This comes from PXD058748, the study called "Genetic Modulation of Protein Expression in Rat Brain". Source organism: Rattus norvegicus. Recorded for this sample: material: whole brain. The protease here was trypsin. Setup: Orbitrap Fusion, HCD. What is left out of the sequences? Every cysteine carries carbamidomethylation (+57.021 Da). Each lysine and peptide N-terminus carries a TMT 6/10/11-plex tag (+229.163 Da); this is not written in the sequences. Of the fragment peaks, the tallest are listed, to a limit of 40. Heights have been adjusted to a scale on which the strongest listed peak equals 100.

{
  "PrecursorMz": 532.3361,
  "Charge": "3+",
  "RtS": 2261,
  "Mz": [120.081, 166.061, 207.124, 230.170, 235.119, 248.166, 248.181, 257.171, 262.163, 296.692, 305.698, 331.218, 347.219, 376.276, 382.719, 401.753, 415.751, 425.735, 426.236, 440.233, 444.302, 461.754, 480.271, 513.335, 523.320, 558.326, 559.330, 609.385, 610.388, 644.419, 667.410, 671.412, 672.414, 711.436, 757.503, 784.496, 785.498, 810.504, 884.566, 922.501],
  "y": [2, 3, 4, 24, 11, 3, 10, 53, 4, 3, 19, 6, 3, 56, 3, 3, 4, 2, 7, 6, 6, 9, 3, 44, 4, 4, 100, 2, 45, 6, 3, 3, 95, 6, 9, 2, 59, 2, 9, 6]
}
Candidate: TLDLLVTPHK
P(correct): 99%
Alternatives: none in contention
Molecular formula: C68[13C]8H129N15[15N]2O19 | Precursor mass error: +0.3 ppm | Cleavages seen: 9 of 9 | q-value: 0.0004 | Observed mass: 1593.986 Da
Fragment assignments: 559.330 is b3 | 672.414 is b4 | 785.498 is b5 | 376.276 is y1 | 257.171 is y2 2+ | 610.388 is y3 | 513.335 is y2 | 230.170 is intact tag | 305.698 is y3 2+ | 235.119 is int PH | 884.566 is b6 | 757.503 is a5 | 444.302 is b2 | 711.436 is y4 | 331.218 is b1 | 644.419 is a4 | 207.124 is int PH-CO | 347.219 is y4-H2O 2+ | 810.504 is y5